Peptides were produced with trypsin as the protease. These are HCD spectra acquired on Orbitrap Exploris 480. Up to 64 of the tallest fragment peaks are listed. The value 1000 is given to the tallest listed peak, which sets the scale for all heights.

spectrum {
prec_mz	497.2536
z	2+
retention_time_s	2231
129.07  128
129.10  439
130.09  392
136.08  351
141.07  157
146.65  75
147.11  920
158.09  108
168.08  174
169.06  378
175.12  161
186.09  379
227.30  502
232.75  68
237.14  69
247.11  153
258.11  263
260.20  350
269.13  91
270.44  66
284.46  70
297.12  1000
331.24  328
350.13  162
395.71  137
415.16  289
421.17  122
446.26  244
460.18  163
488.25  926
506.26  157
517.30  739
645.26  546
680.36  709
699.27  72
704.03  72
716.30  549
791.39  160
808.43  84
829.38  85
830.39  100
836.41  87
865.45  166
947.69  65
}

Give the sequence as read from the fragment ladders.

The precursor, m/z 497.2536 with charge state 2+, has neutral mass 992.493 Da.

y ladder (C-terminus first), start = water + proton (19.018):
y1 147.11: +128.09 = K
y2 260.20: +113.09 = L/I
y3 331.24: +71.04 = A
y4 446.26: +115.02 = D
y5 517.30: +71.04 = A
y6 680.36: +163.06 = Y
y7 808.43: +128.07 = Q
y8 865.45: +57.02 = G
Going from the last y ion to the whole peptide (MH+): 128.05 = Q

The peptide in the match is QGQYADAIK, at 992.493 Da by calculation. The steps do not tell L from I, so the letters chosen there are not shown by the ladders.

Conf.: 99%
Peak identities:
- 129.10: y1-H2O+
- 130.09: y1-NH3+
- 136.08: imm(Y)
- 147.11: y1+
- 158.09: a2+
- 168.08: b2-H2O+
- 169.06: b2-NH3+
- 186.09: b2+
- 258.11: int. ADA
- 260.20: y2+
- 297.12: b3-NH3+
- 331.24: y3+
- 350.13: int. YAD
- 395.71: y7-H2O++
- 421.17: int. YADA
- 446.26: y4+
- 460.18: b4-NH3+
- 488.25: parent-H2O++
- 517.30: y5+
- 645.26: b6-H2O+
- 680.36: y6+
- 716.30: b7-H2O+
- 791.39: y7-NH3+
- 808.43: y7+
- 829.38: b8-H2O+
- 865.45: y8+